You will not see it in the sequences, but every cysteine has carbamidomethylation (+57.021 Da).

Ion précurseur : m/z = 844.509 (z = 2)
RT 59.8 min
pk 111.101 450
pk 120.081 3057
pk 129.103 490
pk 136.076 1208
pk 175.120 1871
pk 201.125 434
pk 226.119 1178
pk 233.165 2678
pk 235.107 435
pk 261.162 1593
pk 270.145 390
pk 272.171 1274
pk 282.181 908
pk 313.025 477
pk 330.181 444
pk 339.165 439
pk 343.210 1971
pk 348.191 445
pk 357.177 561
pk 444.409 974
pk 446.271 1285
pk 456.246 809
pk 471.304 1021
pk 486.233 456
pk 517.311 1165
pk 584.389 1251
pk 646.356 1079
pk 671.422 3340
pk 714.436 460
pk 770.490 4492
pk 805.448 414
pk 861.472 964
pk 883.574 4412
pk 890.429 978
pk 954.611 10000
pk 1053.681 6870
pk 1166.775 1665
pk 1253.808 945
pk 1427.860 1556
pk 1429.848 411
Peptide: LFSSSLVAIVSLKAPR (prob. 99%)
PTMs: none
Molecular formula: C78H134N20O21
Bonds covered: 14 of 15
Protein match: WD repeat domain phosphoinositide-interacting protein 2 (WIPI2, Q9Y4P8)
Fragment matches: 954.61 y9, 1053.68 y10, 770.49 y7, 883.57 y8, 671.42 y6, 120.08 imm F, 233.17 a2, 343.21 y3, 175.12 y1, 1166.78 y11, 261.16 b2, 1427.86 y14, 272.17 y2, 584.39 y5, 471.30 y4, 1253.81 y12, 714.44 y14++, 348.19 b3, 330.18 b3-H2O, 235.11 internal-FS, 201.13 internal-SL, 805.45 b8

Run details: Derived from Homo sapiens. Enzymatic digestion was performed using trypsin. Precursor fragmentation: HCD.